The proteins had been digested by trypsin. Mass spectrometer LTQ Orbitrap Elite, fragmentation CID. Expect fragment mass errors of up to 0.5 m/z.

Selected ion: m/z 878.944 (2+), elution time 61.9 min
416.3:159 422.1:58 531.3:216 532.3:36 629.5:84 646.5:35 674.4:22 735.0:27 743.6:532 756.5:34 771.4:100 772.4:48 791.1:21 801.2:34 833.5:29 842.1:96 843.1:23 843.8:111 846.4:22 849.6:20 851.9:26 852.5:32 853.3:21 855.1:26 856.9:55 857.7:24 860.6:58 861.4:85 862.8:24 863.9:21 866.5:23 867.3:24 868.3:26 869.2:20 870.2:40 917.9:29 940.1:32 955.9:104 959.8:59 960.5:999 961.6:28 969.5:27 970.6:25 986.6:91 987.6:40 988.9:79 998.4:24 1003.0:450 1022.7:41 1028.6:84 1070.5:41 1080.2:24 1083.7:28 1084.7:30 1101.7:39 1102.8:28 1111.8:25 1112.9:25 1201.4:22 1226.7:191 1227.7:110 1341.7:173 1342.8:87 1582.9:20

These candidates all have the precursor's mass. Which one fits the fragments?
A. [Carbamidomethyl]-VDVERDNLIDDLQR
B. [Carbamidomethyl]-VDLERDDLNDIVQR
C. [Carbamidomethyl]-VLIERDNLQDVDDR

Answer A: [Carbamidomethyl]-VDVERDNLIDDLQR. Tally of matched b and y ions: 14 for A, 4 for B and 3 for C.

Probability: 0.85
Marked peaks: 416.3 (y3), 531.3 (y4), 532.3 (y4 isotope), 629.5 (y10++), 646.5 (y5), 743.6 (y12++), 771.4 (b6), 772.4 (b6 isotope), 969.5 (y8-NH3), 986.6 (y8), 987.6 (y8 isotope), 998.4 (b8), 1101.7 (y9), 1102.8 (y9 isotope), 1111.8 (b9), 1226.7 (b10), 1227.7 (b10 isotope), 1341.7 (b11), 1342.8 (b11 isotope)